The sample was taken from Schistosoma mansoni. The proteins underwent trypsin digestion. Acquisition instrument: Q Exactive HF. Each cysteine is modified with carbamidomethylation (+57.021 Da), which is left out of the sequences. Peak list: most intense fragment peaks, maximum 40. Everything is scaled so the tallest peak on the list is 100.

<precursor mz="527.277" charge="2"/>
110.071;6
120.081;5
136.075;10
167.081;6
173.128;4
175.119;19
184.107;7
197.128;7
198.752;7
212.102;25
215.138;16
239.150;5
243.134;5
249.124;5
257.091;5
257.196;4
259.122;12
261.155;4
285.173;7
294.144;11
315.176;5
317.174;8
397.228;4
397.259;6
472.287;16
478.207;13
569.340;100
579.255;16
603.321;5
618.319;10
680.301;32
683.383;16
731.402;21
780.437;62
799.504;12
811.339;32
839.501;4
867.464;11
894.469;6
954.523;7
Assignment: WSPNPPVTR (0.99)
Explained intensity: 49% | Bonds covered: 6 of 8 | From protein: Staphylococcal nuclease domain-containing protein (A0A5K4F452) | Location: 165-173 | Species: Schistosoma mansoni | Neutral mass: 1052.539 Da | Order not shown by the fragments: P6-T8
Ions assigned: y5 (569.340); y7 (780.437); internal PN (212.102); y1 (175.119); y4 (472.287); y6 (683.383); y8 (867.464); y5^2 (285.173); internal PN-CO (184.107); internal PV (197.128)
Probable second peptide in the scan: ELMTTMGDR/2 at m/z 527.24, with b2 (243.134); y4 (478.207); y5 (579.255); y6 (680.301); y7 (811.339)